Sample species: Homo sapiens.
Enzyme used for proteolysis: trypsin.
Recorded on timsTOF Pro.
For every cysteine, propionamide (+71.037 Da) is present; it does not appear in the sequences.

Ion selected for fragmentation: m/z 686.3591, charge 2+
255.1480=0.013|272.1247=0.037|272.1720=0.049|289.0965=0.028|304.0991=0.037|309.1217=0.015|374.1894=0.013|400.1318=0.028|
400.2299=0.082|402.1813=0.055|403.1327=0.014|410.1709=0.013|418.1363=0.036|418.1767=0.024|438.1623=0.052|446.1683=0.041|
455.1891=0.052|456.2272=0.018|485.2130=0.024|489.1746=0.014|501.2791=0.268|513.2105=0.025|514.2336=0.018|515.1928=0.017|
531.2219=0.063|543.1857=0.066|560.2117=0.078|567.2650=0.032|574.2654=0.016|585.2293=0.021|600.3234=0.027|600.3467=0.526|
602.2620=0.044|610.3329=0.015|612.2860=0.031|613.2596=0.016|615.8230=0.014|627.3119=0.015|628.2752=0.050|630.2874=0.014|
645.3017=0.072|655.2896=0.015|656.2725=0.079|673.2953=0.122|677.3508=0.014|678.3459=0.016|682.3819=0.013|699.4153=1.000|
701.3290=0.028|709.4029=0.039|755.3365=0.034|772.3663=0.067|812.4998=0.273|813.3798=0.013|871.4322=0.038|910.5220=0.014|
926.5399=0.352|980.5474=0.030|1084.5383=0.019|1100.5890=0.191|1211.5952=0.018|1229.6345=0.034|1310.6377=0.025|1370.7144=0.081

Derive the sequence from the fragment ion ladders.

The precursor's neutral mass is 1370.704 Da, given m/z 686.3591 and charge 2+.

y-ion ladder, read starting at the C-terminus, from H2O plus a proton (19.018):
y2 272.1720: +253.1542 = perhaps P + R (order unknown)
y3 400.2299: +128.0579 = Q
y4 501.2791: +101.0492 = T
y5 600.3467: +99.0676 = V
y6 699.4153: +99.0686 = V
y7 812.4998: +113.0845 = L/I
y8 926.5399: +114.0401 = N
y9 1100.5890: +174.0491 = C(+71.04)
y10 1229.6345: +129.0455 = E
Delta (MH+ - last y): 142.08 = tentatively A + A

Here is the b series, read from the N-terminus and starting from a proton (1.007):
b? 272.1247: +271.1174 = perhaps C(+71.04) + P, or D + R (order unknown)
b? 446.1683: +174.0436 = C(+71.04)
b? 560.2117: +114.0434 = N
b? 673.2953: +113.0836 = L/I
b? 772.3663: +99.0710 = V
b? 871.4322: +99.0659 = V

That gives [142.08 Da]ECNLVVTQ[253.1542 Da]; these steps do not settle the rest. I and L are not distinguished.

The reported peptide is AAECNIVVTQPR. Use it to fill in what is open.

The gap of 142.08 is AA, calculated 142.074.
The gap of 253.1542 is PR, calculated 253.154.
Whole peptide: calculated 1370.698 Da, measured 1370.704.

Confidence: firm
Assigned peaks:
mz,ion
272.17,y2
400.23,y3
501.28,y4
600.35,y5
699.42,y6
812.50,y7
926.54,y8
1100.59,y9
1229.63,y10
272.12,b3
446.17,b4
560.21,b5
673.30,b6
772.37,b7
871.43,b8
255.15,y2-NH3
682.38,y6-NH3
543.19,b5-NH3
655.29,b6-H2O
656.27,b6-NH3
755.34,b7-NH3
418.18,a4
645.30,a6
677.35,p-H2O++
289.10,CN internal
304.10,EC internal
400.13,ECN-H2O internal
402.18,CNI internal
418.14,ECN internal
489.17,AECN internal
531.22,ECNI internal